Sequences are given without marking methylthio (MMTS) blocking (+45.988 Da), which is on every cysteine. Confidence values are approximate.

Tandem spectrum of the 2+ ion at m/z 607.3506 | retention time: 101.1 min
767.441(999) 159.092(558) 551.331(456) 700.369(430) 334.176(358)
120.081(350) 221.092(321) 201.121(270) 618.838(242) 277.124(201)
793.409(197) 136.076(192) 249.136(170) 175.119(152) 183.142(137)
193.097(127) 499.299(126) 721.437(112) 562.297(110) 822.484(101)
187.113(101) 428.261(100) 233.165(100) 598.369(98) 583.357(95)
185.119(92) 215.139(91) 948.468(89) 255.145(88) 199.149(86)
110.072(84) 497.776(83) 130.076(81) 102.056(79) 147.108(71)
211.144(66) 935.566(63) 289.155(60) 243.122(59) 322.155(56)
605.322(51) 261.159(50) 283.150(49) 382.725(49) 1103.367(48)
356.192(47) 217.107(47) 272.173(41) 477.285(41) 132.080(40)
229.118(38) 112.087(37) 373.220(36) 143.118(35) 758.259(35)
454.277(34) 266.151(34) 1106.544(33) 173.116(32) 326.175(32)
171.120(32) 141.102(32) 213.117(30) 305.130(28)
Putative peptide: GYLIPSPLPTR
Match probability: 98%
Mods: none
Molecular formula: C57H92N14O15
Calculated monoisotopic mass: 1212.6867 Da
Bond coverage: 6 of 10
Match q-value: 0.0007
Measured neutral mass: 1212.687 Da
Order not shown by the fragments: G1-Y2, P5-S6, P7-L8, P9-T10
Fragment annotation: 767.441 [y(7)], 334.176 [b(3)], 221.092 [b(2)], 136.076 [imm(Y)], 175.119 [y(1)], 193.097 [a(2)], 583.357 [y(5)], 356.192 [y(3)-NH3], 112.087 [imm(R-NH3)], 373.220 [y(3)]

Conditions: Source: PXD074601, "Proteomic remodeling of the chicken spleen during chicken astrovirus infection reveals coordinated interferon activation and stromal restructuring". Sampled organism(s): Gallus gallus. Experimental condition: strain: specific-pathogen-free White Leghorn; material: spleen; time: 4 days post-infection. Enzyme used for proteolysis: trypsin. The spectra were recorded on Q Exactive.